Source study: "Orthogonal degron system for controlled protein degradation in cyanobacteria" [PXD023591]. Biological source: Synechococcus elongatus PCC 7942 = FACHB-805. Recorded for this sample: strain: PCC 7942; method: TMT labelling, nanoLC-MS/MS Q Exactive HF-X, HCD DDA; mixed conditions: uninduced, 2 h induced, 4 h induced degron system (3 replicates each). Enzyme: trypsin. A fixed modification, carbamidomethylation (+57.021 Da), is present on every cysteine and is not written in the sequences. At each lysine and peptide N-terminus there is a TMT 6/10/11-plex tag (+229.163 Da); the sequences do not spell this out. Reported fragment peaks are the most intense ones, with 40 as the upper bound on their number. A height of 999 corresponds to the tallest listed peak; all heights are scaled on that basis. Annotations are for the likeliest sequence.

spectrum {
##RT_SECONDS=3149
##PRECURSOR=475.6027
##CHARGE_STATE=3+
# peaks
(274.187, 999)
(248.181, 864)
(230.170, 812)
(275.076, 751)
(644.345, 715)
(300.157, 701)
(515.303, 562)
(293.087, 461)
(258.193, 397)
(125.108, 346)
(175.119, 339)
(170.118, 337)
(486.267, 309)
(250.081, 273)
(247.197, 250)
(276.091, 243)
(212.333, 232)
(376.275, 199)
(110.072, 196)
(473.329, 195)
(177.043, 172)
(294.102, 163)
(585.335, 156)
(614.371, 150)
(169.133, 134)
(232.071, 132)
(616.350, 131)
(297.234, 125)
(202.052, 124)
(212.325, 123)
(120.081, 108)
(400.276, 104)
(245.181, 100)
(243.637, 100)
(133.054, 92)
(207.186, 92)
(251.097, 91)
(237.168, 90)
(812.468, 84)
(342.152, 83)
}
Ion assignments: {"175.119": "y(1)", "230.170": "tag ion", "243.637": "y(4)(2+)", "274.187": "y(2)", "400.276": "b(2)", "486.267": "y(4)", "515.303": "b(3)", "585.335": "y(5)", "616.350": "a(4)", "644.345": "b(4)"}
Putative peptide: GIDEPVVPDVR
Match probability: 99%
Modifications: only the fixed ones
Calculated mass: 1423.7874 Da
Precursor mass error: -0.8 ppm
Share of listed intensity explained: 37%
Backbone bonds with an ion: 7 of 10
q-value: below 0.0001
Neutral mass: 1423.786 Da
Residues whose order the peaks leave open: G1-I2, P5-V6, P8-D9